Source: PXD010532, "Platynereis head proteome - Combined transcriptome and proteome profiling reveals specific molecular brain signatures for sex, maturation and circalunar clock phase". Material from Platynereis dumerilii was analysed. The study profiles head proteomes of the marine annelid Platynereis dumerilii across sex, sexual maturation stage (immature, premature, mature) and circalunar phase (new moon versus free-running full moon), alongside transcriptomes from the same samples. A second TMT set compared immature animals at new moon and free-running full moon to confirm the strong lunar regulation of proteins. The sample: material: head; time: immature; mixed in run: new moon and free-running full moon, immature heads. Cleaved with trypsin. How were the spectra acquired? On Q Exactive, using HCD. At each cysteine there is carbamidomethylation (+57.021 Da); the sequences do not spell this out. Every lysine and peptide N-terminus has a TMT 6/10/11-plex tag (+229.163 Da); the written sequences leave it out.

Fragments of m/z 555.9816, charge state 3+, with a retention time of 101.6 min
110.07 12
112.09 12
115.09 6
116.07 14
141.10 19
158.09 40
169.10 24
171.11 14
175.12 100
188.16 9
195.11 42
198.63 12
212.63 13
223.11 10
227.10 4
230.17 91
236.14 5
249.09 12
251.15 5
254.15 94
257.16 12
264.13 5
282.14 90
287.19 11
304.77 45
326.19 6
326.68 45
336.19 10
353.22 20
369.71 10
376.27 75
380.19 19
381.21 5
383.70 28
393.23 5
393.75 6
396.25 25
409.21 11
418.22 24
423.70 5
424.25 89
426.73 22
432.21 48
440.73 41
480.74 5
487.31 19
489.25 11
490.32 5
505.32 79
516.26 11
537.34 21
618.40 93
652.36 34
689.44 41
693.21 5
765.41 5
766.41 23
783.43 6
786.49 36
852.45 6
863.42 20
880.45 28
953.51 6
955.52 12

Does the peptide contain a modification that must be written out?
No modification to report.

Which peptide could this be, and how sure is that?
GHLDNNPALEK
Match probability: 0.99

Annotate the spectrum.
[(618.40, "y3"), (230.17, "tag ion"), (424.25, "b2"), (505.32, "y2"), (376.27, "y1"), (432.21, "b6-NH3++"), (326.68, "b4++"), (440.73, "b6++"), (689.44, "y4"), (786.49, "y5"), (652.36, "b4"), (880.45, "b6"), (383.70, "b5++"), (396.25, "a2"), (169.10, "int. PA"), (766.41, "b5"), (537.34, "b3"), (863.42, "b6-NH3"), (487.31, "y2-H2O"), (141.10, "int. PA-CO"), (212.63, "b2++"), (110.07, "imm(H)"), (489.25, "b7++"), (287.19, "b1"), (516.26, "b8-NH3++"), (393.75, "y5++"), (852.45, "a6"), (480.74, "b7-NH3++"), (251.15, "int. HL")]